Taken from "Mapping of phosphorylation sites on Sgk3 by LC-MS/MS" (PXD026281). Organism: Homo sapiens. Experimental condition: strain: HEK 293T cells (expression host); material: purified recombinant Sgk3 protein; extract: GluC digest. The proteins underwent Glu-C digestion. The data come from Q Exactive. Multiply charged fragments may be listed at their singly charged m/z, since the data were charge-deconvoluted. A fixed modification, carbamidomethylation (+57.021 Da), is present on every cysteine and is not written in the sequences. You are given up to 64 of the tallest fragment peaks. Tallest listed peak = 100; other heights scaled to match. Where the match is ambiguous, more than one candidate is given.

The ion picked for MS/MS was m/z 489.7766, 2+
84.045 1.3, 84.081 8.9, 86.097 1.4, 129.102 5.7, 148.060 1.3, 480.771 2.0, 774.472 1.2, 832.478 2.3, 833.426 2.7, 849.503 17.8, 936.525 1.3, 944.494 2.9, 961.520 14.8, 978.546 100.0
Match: KGLYRRGE [fairly high, 90%]
Monoisotopic mass: 977.5407 Da; Intensity explained: 73%; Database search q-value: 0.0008; Order not fixed by the main ion series: K1-R6
Fragment assignments: 148.060 y1, 774.472 b6, 833.426 y7-NH3, 480.771 parent-H2O++, 978.546 parent, 84.045 immonium E-H2O, 84.081 immonium K-NH3, 86.097 immonium L/I